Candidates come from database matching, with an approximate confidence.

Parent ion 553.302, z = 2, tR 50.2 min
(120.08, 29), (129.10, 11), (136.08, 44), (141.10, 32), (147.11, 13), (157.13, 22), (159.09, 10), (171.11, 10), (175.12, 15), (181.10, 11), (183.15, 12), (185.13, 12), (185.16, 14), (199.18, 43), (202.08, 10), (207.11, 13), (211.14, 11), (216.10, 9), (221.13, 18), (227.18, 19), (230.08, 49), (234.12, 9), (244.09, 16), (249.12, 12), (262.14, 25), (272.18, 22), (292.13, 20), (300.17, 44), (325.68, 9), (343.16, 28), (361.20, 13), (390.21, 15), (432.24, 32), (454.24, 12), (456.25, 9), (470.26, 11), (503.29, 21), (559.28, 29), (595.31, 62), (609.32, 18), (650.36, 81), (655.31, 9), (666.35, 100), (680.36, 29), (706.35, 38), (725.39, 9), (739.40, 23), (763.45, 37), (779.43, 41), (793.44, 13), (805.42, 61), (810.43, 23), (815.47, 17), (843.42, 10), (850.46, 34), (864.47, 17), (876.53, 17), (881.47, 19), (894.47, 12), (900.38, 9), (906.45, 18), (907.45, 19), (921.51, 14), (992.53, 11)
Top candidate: (+57.02)-GDLLFLTNR
Probability: 65%
Neutral mass: 1104.589 Da
Peak annotations: 175.12 y1+, 390.21 y3+, 503.29 y4+, 650.36 y5+, 325.68 y5++, 763.45 y6+, 876.53 y7+, 230.08 b2+, 343.16 b3+, 456.25 b4+, 202.08 a2+, 120.08 imm F

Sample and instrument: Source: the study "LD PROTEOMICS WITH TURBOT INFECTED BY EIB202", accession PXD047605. The sample was taken from Scophthalmus maximus. Recorded for this sample: material: liver lipid droplets; time: 48 hours post-injection; treatment: PBS injection (control). Enzyme used for proteolysis: trypsin. Instrument: Q Exactive HF; fragmentation: HCD.